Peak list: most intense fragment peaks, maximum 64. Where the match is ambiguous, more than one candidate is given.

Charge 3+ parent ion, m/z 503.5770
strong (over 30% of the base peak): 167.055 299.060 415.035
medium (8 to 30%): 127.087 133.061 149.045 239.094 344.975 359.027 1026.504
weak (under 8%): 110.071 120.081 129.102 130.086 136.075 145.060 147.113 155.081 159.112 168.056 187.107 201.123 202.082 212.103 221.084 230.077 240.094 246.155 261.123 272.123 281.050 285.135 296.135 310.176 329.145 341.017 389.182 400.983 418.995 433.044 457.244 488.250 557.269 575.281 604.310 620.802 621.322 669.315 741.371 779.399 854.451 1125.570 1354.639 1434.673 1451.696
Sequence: GPNDVD[+57.0215]LHFFYK (probable, 90%)
Modified residues: carbamidomethylation on D6
Elemental formula: C71H97N17O20
Mass error: -0.3 ppm
Cleavages seen: 11 of 11
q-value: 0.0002
Measured neutral mass: 1507.709 Da
Order not fixed by the main ion series: none
What each peak is:
- 147.113: y1
- 310.176: y2
- 457.244: y3
- 604.310: y4
- 741.371: y5
- 854.451: y6
- 1026.504: y7
- 1125.570: y8
- 620.802: y9(2+)
- 1354.639: y10
- 1451.696: y11
- 155.081: b2
- 129.102: y1-18
- 130.086: y1-17
- 669.315: y10-17(2+)
- 1434.673: y11-17
- 127.087: a2
- 329.145: int NDV
- 110.071: imm(H)
- 120.081: imm(F)
- 136.075: imm(Y)

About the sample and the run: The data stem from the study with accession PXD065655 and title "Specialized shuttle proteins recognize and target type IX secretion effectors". Material from Flavobacterium johnsoniae was analysed. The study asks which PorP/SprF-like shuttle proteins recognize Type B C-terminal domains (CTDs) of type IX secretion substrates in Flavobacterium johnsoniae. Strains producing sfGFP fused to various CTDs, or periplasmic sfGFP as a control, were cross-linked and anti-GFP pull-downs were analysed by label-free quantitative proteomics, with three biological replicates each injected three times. Conditions of this sample: strain: CJ1827 (streptomycin-resistant derivative of ATCC 17061); material: cell lysate; medium: Casitone Yeast Extract (CYE); extract: anti-GFP co-immunoprecipitation after DSSO cross-linking. The proteins had been digested by trypsin. Data were collected on Q Exactive Plus. Multiply charged fragments may be listed at their singly charged m/z, since the data were charge-deconvoluted.